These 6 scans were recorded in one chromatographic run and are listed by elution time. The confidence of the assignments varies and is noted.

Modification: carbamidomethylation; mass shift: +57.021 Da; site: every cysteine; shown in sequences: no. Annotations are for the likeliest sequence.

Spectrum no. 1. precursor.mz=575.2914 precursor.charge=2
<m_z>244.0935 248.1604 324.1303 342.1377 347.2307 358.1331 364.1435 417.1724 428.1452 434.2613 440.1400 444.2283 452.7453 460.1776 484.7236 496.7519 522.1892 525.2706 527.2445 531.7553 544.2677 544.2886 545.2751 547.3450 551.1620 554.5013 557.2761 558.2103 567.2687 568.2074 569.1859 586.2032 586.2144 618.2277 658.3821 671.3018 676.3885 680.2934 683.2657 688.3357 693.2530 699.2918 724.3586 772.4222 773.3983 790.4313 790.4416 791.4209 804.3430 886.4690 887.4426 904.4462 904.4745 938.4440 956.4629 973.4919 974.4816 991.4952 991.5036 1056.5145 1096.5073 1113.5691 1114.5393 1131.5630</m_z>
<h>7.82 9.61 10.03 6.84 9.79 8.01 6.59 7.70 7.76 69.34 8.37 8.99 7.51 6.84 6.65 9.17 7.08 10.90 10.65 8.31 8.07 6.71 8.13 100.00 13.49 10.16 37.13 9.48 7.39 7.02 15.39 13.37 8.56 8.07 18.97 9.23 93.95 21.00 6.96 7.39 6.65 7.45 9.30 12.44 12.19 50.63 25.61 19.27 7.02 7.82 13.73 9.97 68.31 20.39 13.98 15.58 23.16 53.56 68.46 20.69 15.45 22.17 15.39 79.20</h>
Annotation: 244.0935 [NQ(+0.98) internal] | 248.1604 [y2] | 342.1377 [b4-H2O] | 347.2307 [y3] | 358.1331 [NNQ(+0.98) internal] | 417.1724 [TSNN internal] | 434.2613 [y4] | 444.2283 [y8-NH3(2+)] | 452.7453 [y8(2+)] | 547.3450 [y5] | 586.2144 [b6-NH3] | 658.3821 [y6-H2O] | 676.3885 [y6] | 699.2918 [b7-NH3] | 772.4222 [y7-H2O] | 773.3983 [y7-NH3] | 790.4313 [y7] | 886.4690 [y8-H2O] | 887.4426 [y8-NH3] | 904.4745 [y8] | 973.4919 [y9-H2O] | 974.4816 [y9-NH3] | 991.5036 [y9]
Rank 1: GTSNNQ(+0.98)ISVTK (prob. 0.98)
Formula: C46H80N14O20
Observed mass: 1148.568 Da

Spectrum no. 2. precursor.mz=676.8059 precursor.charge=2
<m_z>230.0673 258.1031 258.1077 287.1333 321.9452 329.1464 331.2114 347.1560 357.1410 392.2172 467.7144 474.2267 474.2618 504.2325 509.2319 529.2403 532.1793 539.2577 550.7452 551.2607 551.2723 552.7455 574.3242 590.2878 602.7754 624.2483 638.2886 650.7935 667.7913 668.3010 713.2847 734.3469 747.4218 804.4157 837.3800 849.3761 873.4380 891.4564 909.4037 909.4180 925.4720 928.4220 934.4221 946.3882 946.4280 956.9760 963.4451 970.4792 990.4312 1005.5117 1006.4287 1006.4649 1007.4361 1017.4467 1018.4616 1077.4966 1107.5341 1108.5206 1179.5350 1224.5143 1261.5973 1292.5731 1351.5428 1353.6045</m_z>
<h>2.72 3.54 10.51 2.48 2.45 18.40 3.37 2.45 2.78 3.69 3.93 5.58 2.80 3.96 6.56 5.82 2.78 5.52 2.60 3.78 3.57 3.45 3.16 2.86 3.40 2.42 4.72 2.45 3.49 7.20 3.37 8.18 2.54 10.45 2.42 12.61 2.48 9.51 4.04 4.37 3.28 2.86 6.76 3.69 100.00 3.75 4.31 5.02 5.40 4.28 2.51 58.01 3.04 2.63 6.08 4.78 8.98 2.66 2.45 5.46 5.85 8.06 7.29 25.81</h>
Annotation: 474.2618 [y4] | 532.1793 [b5-NH3] | 602.7754 [y12-NH3(2+)] | 667.7913 [precursor-H2O(2+)] | 668.3010 [precursor-NH3(2+)] | 804.4157 [y8] | 873.4380 [y9-H2O] | 891.4564 [y9] | 1006.4649 [y10] | 1107.5341 [y11]
Rank 1: MNTN(+0.98)SGATTAQ(+0.98)VR (prob. 0.50)
Observed mass: 1351.597 Da

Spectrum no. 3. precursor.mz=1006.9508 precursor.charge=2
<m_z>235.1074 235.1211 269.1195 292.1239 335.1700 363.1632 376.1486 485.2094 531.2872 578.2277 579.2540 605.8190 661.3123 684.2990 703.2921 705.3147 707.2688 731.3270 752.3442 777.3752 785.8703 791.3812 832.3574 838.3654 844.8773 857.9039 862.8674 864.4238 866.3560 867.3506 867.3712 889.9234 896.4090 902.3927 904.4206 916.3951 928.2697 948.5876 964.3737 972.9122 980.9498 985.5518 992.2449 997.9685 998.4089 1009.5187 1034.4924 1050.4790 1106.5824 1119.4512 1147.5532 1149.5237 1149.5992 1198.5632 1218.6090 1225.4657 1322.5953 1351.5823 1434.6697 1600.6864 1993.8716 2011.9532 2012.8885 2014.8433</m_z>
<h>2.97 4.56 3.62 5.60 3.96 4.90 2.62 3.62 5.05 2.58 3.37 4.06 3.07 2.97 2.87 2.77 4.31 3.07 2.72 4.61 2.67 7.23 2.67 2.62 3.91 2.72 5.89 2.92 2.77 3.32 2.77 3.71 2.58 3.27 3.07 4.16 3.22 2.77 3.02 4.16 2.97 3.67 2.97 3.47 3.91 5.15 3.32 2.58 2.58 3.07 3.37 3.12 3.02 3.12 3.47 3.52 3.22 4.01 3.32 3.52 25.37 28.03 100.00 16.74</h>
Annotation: 235.1074 [b2] | 292.1239 [b3] | 335.1700 [a4] | 363.1632 [b4] | 531.2872 [y4] | 752.3442 [y13-H2O(2+)] | 791.3812 [y6] | 838.3654 [a9] | 866.3560 [b9] | 902.3927 [y7-NH3] | 1147.5532 [y9] | 1351.5823 [b13] | 1434.6697 [y12] | 2012.8885 [precursor]
Rank 1: AYGAESN(+0.98)TADLQEMNIER (prob. 0.75)
Observed mass: 2011.887 Da

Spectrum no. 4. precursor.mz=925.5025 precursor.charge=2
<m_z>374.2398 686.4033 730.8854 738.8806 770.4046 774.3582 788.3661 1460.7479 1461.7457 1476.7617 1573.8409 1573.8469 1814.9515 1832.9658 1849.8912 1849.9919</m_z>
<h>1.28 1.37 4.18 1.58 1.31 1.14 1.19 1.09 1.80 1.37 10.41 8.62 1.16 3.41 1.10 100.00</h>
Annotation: 374.2398 [y3] | 730.8854 [y13(2+)] | 738.8806 [b13(2+)] | 1460.7479 [y13] | 1461.7457 [y13 M+1] | 1476.7617 [b13] | 1573.8409 [y14] | 1849.9919 [precursor]
Rank 1: YILSDNTQ(+0.98)KVAQ(+0.98)IVKQ (prob. 0.30); alternatively YILSDN(+0.98)TQ(+0.98)KVAQIVKQ (prob. 0.15); alternatively YILSDN(+0.98)TQKVAQ(+0.98)IVKQ (prob. 0.10)
The peaks do not settle the modification site.
Observed mass: 1848.990 Da

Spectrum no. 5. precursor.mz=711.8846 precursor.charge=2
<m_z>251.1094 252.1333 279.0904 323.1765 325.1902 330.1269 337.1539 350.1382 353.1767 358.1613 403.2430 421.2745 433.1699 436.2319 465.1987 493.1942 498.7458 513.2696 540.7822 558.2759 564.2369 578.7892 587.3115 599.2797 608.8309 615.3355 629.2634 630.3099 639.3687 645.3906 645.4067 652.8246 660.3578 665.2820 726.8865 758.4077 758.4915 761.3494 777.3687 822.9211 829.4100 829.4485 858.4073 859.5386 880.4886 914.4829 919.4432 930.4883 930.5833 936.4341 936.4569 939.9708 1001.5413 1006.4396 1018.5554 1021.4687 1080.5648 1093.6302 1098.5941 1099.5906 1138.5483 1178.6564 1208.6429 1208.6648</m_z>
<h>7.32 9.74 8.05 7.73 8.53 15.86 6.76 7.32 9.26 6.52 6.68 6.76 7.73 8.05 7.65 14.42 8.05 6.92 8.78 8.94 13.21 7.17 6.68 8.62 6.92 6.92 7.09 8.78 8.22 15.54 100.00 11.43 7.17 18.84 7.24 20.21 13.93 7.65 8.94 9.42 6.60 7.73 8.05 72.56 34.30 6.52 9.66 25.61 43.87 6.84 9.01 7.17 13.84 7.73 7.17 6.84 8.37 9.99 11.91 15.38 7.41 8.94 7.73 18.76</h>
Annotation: 330.1269 [b3] | 421.2745 [y7-H2O(2+)] | 465.1987 [a4] | 493.1942 [b4] | 564.2369 [b5] | 645.4067 [y5] | 665.2820 [b6] | 758.4915 [y6] | 761.3494 [b7-NH3] | 859.5386 [y7] | 930.5833 [y8] | 1093.6302 [y9] | 1208.6648 [y10]
Rank 1: N(+0.98)VDYATLPIIFR (prob. 0.98)
Formula: C67H103N15O19
Observed mass: 1421.755 Da

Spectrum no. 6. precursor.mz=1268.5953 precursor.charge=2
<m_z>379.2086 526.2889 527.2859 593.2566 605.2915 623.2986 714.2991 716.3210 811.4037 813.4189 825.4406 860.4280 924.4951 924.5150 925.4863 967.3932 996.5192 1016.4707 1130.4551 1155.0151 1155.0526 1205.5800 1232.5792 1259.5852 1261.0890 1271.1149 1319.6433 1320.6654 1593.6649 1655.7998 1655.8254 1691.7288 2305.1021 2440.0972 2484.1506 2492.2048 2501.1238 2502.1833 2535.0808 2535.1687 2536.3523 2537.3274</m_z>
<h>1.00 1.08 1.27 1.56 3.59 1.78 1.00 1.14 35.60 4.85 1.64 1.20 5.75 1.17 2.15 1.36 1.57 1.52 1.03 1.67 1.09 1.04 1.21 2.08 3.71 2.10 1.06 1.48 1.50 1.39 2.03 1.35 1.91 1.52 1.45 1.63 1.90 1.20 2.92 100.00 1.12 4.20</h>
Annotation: 379.2086 [y3] | 593.2566 [b5] | 811.4037 [y7] | 924.4951 [y8] | 967.3932 [b9] | 1130.4551 [b10] | 1155.0151 [y20(2+)]
Rank 1: LNYN(+0.98)SGTDTYSFTFIPTSFFGR (prob. 0.65); alternatively LN(+0.98)YNSGTDTYSFTFIPTSFFGR (prob. 0.15)
The peaks do not settle the modification site.
Observed mass: 2535.176 Da

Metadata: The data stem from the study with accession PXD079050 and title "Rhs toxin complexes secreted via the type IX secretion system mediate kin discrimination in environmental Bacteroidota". The sample originates from Chryseobacterium nematophagum. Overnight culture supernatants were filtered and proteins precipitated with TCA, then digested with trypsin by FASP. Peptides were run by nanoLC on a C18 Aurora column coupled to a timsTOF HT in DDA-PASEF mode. Recorded for this sample: material: culture supernatant (secreted proteins); genotype: wild type; time: overnight culture; extract: TCA precipitation. The proteins underwent trypsin digestion. Which instrument? timsTOF HT.